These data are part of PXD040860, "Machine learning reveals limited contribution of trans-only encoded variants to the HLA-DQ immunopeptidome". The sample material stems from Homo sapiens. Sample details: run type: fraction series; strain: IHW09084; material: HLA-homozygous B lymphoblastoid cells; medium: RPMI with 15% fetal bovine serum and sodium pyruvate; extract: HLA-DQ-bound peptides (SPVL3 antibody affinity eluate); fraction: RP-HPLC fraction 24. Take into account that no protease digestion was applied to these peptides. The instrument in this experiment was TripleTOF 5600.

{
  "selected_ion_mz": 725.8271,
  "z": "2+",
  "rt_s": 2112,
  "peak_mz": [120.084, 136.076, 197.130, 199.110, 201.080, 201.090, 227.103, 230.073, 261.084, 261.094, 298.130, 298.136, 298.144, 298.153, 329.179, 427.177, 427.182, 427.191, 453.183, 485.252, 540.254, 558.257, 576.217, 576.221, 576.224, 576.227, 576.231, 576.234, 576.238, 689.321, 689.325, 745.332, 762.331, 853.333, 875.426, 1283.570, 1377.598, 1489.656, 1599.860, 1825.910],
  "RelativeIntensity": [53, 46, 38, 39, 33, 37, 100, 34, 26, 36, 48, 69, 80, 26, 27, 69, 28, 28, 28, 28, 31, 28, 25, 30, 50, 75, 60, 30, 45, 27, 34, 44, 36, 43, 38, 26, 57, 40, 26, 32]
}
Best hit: NDSQLGFLPEAEM (fairly high, 90%)
Modifications: none; Theoretical neutral mass: 1449.6446 Da; Explained intensity: 15%; Backbone bonds with an ion: 4 of 12; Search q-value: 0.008; From protein: High affinity cationic amino acid transporter 1 (SLC7A1, P30825); Location: 462-474; Species: Homo sapiens; Precursor neutral mass: 1449.640 Da; Order taken from the database: N1-D2, S3-L5, G6-F7, P9-M13
Ion assignments:
b8	875.426
y2-H2O	261.094
b7	762.331
b2	230.073
y5	576.234
b5	558.257
y6	689.321
b12-H2O	1283.570